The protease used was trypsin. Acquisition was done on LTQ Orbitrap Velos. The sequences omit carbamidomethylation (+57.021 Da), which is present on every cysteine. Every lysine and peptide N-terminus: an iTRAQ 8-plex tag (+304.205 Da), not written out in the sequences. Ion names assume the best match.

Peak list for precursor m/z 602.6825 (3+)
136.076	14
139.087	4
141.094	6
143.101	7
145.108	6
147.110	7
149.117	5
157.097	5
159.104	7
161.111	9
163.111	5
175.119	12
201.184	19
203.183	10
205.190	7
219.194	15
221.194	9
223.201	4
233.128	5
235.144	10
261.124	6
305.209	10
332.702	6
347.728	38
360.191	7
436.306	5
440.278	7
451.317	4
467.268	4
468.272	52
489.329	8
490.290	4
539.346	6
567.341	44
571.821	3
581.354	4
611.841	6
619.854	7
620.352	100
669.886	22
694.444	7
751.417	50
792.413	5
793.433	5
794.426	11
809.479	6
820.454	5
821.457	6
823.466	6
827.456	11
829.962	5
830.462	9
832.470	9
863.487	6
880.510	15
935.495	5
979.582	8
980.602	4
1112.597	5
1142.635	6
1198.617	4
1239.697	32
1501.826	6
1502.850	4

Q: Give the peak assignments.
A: y1 +R = 175.12, y3 +SK = 694.44, y3++ = 347.73, y4 +D = 809.48, y5 +A = 880.51, y6 +V = 979.58, y6++ = 490.29, y7 +Y = 1142.64, y7++ = 571.82, y8 +P = 1239.70, y8++ = 620.35, y9++ +V = 669.89, b1 +Y = 468.27, b2 +V = 567.34, b4 +PY = 827.46, b7 +VAD = 1112.60, y5-NH3 = 863.49, y8-NH3++ = 611.84, a1 = 440.28, a2 = 539.35, internal PY-CO = 233.13, internal PY = 261.12, internal VPY = 360.19, immonium Y = 136.08, intact tag = 305.21

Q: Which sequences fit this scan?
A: YVPYVADSKR (confident)